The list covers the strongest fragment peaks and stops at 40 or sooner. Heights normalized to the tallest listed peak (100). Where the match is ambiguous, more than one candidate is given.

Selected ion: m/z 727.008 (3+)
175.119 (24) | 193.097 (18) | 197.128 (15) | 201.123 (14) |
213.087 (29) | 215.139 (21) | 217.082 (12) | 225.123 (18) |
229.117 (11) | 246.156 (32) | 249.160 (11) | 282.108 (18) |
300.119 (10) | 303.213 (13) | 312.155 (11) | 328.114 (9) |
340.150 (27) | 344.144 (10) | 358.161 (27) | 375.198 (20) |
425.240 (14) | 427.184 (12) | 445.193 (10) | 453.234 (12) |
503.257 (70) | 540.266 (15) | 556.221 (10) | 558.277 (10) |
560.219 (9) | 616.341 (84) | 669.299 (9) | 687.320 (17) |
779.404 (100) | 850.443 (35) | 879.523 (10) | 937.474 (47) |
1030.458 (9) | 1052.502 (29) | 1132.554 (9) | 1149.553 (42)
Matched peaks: 175.12 -> y1; 246.16 -> y2; 375.20 -> y3; 503.26 -> y4; 616.34 -> y5; 779.40 -> y6; 850.44 -> y7; 937.47 -> y8; 1052.50 -> y9; 1149.55 -> y10; 358.16 -> b3; 558.28 -> b5; 687.32 -> b6; 1030.46 -> b9; 225.12 -> b2-H2O; 340.15 -> b3-H2O; 453.23 -> b4-H2O; 540.27 -> b5-H2O; 215.14 -> a2; 201.12 -> int. LS; 213.09 -> int. DP; 217.08 -> int. SE; 229.12 -> int. LD; 282.11 -> int. PDS-H2O; 300.12 -> int. PDS; 328.11 -> int. DDP; 344.14 -> int. LDD; 445.19 -> int. DLSE
Top candidate: ELDLSELDDPDSAYLQEAR
Assignment confidence: very strong, 99%
PTMs: none | Molecular formula: C92H143N23O38 | Monoisotopic mass: 2177.9964 Da | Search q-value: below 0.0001 | Organism: Homo sapiens | Measured neutral mass: 2178.002 Da | Residues whose order the peaks leave open: E1-D3, L4-S5, L7-D9

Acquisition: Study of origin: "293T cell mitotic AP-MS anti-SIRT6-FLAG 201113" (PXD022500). The sample was taken from Homo sapiens. Recorded for this sample: strain: HEK293T; material: cells; treatment: paclitaxel (mitotic arrest); time: mitosis; medium: DMEM with 10% fetal bovine serum; extract: anti-FLAG immunoprecipitation, in-gel digest. The sample was digested using trypsin. Recorded with HCD fragmentation (instrument: Q Exactive HF).